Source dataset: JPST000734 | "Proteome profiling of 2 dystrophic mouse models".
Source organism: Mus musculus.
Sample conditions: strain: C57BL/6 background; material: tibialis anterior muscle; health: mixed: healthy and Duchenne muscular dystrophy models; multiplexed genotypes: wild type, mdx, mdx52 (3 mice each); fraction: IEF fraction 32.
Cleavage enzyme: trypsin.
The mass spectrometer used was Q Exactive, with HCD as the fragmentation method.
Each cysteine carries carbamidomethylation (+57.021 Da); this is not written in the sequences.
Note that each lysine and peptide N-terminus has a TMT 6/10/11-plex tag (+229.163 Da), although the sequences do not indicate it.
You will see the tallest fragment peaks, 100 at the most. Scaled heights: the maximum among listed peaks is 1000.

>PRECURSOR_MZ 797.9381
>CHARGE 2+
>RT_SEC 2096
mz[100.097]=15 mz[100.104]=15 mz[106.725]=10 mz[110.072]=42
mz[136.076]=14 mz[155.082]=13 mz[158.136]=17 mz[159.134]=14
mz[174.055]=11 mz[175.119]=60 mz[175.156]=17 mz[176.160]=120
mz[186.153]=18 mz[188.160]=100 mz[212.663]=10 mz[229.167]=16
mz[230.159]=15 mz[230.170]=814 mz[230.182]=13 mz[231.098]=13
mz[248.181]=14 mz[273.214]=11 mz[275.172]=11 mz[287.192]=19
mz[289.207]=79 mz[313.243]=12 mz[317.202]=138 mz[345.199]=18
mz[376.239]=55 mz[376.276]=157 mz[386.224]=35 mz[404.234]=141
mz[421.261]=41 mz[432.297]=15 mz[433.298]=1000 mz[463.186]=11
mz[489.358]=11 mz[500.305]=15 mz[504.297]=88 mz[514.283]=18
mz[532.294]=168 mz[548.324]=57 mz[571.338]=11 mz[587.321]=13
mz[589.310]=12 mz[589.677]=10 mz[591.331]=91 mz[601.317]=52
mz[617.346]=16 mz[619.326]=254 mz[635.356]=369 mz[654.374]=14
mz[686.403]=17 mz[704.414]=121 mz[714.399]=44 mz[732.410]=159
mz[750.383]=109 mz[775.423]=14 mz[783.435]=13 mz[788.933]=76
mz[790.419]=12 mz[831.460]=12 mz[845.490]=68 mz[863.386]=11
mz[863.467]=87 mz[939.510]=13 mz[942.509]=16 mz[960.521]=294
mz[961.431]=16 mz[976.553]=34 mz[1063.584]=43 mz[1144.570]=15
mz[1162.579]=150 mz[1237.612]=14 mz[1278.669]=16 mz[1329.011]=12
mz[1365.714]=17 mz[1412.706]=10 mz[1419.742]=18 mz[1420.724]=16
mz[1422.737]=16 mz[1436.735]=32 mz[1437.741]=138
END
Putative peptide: SSQSLLDSDGK
Confidence: very strong
Mods: only the fixed ones; Calculated mass: 1593.8616 Da; Matched intensity: 81%; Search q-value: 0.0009; Stretches of unproven order: none
Peak annotations: {"y1+": 376.276, "y2+": 433.298, "y3+": 548.324, "y4+": 635.356, "y5+": 750.383, "y6+": 863.467, "y7+": 976.553, "y8+": 1063.584, "y10+": 1278.669, "b1+": 317.202, "b2+": 404.234, "b3+": 532.294, "b4+": 619.326, "b5+": 732.410, "b6+": 845.490, "b7+": 960.521, "b9+": 1162.579, "y4-H2O+": 617.346, "y9-H2O++": 587.321, "b2-H2O+": 386.224, "b3-H2O+": 514.283, "b4-H2O+": 601.317, "b5-H2O+": 714.399, "b7-H2O+": 942.509, "b9-H2O+": 1144.570, "a1+": 289.207, "a2+": 376.239, "a3+": 504.297, "a4+": 591.331, "a5+": 704.414, "precursor-H2O++": 788.933, "cleaved tag": 230.170}